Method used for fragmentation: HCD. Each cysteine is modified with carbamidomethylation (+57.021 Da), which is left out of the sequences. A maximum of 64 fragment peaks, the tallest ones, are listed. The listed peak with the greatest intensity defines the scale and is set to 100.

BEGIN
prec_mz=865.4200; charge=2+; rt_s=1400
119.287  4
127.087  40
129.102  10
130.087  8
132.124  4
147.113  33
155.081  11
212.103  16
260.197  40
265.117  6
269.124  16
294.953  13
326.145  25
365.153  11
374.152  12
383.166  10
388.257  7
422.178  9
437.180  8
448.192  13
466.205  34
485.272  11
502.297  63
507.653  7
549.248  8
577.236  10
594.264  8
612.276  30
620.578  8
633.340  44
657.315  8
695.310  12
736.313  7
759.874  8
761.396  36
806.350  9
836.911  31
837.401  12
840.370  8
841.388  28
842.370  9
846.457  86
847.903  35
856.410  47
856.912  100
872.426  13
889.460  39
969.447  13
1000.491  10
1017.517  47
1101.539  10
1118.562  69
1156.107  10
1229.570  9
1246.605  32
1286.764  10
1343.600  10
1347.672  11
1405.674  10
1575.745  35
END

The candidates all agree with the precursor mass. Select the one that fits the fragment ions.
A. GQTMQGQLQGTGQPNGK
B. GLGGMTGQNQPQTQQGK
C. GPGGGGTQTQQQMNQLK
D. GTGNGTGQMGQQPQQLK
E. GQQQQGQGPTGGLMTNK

C, which is GPGGGGTQTQQQMNQLK.

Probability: 99%
Identified fragments: 856.91 precursor-NH3++ | 1118.56 y9 | 502.30 y4 | 1017.52 y8 | 856.41 precursor-H2O++ | 633.34 y5 | 127.09 a2 | 260.20 y2 | 889.46 y7 | 761.40 y6 | 1575.75 y15 | 466.21 b7-H2O | 147.11 y1 | 1246.61 y10 | 836.91 y16++ | 612.28 b8 | 841.39 b10 | 326.15 b5 | 212.10 b3 | 269.12 b4 | 969.45 b11 | 872.43 y7-NH3 | 695.31 b9-H2O | 374.15 int QMN | 485.27 y4-NH3 | 365.15 b6-H2O | 1347.67 y11 | 155.08 b2 | 383.17 b6 | 1000.49 y8-NH3 | 1101.54 y9-NH3 | 129.10 y1-H2O | 759.87 y14++ | 594.26 b8-H2O | 130.09 y1-NH3 | 388.26 y3